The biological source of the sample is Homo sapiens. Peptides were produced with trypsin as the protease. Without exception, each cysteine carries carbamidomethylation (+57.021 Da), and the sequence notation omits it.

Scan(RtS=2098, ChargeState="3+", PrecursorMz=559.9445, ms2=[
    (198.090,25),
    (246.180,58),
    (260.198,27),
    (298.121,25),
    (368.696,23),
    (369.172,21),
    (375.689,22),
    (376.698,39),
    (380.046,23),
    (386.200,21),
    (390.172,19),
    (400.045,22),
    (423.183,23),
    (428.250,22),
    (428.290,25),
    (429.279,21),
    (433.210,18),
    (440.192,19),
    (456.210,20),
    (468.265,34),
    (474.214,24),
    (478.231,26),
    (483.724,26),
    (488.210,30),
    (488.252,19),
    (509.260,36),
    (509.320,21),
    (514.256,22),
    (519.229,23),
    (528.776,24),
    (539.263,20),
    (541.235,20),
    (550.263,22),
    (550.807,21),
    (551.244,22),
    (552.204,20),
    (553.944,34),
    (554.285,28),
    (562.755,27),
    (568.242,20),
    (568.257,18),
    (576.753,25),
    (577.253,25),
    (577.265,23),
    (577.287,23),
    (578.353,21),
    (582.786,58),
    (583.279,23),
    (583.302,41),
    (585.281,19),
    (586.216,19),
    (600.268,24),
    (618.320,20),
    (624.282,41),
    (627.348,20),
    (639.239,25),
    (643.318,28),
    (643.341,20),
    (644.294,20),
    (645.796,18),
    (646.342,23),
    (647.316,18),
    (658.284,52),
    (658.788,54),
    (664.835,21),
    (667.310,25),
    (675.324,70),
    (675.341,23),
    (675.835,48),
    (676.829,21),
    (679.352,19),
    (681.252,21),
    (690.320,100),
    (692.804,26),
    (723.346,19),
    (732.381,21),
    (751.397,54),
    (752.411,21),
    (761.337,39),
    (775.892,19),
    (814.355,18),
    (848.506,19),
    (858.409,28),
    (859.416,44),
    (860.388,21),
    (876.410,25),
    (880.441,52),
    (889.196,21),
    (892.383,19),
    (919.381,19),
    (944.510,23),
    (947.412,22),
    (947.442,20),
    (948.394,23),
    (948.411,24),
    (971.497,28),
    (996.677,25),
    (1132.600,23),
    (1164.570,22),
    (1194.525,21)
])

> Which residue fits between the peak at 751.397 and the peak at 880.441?
Taking the difference yields 129.044, in agreement with glutamate (E), residue mass 129.043.

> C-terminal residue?
Lysine (K)

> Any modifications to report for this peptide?
No, there is none to report.

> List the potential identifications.
QSIGQFHEGDAYVVK [confident]

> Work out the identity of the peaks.
675.324 (y12²⁺); 582.786 (y10²⁺); 246.180 (y2); 658.788 (b12-NH3²⁺); 751.397 (y7); 658.284 (b12-H2O²⁺); 880.441 (y8); 509.260 (y9²⁺); 553.944 (precursor-H2O³⁺); 643.318 (b6-H2O); 483.724 (b9-H2O²⁺); 198.090 (b2-H2O); 577.253 (b11-NH3²⁺); 576.753 (b11-H2O²⁺); 514.256 (b5); 1164.570 (y10); 386.200 (b4); 369.172 (b4-NH3); 541.235 (b10-H2O²⁺); 644.294 (b6-NH3); 723.346 (y13-NH3²⁺)

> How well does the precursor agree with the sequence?
Calc. m/z 559.9459, error -2.5 ppm.